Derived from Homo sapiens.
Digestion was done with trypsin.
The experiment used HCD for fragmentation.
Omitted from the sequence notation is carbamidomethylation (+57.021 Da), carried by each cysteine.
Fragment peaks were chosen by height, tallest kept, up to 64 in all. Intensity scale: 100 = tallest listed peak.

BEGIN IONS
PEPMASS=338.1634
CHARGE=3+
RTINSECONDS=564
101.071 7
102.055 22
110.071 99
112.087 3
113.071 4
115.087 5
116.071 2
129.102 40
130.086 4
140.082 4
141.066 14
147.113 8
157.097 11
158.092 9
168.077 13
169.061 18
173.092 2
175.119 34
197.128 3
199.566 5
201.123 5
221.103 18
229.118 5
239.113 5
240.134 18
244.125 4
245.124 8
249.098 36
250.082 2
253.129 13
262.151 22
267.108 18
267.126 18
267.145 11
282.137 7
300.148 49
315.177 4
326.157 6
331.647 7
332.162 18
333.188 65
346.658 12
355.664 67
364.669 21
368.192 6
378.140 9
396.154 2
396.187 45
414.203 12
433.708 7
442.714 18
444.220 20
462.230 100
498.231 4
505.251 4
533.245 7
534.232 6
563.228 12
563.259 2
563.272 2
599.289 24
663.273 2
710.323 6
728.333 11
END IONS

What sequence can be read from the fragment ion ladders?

Precursor record: m/z 338.1634 | charge 3+ | neutral mass 1011.468 Da.

Start at 19.018 (water plus a proton) and follow the y series from the C-terminus:
y1 175.119: +156.101 = R
y2 262.151: +87.032 = S
y3 333.188: +71.037 = A
y4 462.230: +129.042 = E
y5 599.289: +137.059 = H
y6 728.333: +129.044 = E
Remaining mass between the last y ion and MH+: 284.14 = a gap that could be F + H, or Q + R

The steps fix {284.14}EHEASR, where a mass stands for residues that they leave open.

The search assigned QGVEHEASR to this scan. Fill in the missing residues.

Gap 284.14 -> QGV (284.148)
Total: 1011.473 Da calculated, 1011.468 Da from the precursor.

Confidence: very high
Fragment ions:
m/z 101.071: a1
m/z 102.055: E immonium
m/z 110.071: H immonium
m/z 112.087: R-NH3 immonium
m/z 129.102: internal-GV-CO
m/z 157.097: internal-GV
m/z 158.092: a2
m/z 168.077: b2-H2O
m/z 169.061: b2-NH3
m/z 175.119: y1
m/z 201.123: internal-VE-CO
m/z 229.118: internal-VE
m/z 239.113: internal-EH-CO
m/z 245.124: y2-NH3
m/z 249.098: internal-EH-H2O
m/z 262.151: y2
m/z 267.108: internal-EH
m/z 267.126: b5-H2O^2
m/z 267.145: b3-H2O
m/z 300.148: y5^2
m/z 315.177: y3-H2O
m/z 331.647: b6-H2O^2
m/z 332.162: precursor-H2O^3
m/z 333.188: y3
m/z 355.664: y6-H2O^2
m/z 364.669: y6^2
m/z 396.187: b4-H2O
m/z 433.708: y8-H2O^2
m/z 442.714: y8^2
m/z 444.220: y4-H2O
m/z 462.230: y4
m/z 533.245: b5-H2O
m/z 534.232: b5-NH3
m/z 599.289: y5
m/z 663.273: b6-NH3
m/z 710.323: y6-H2O
m/z 728.333: y6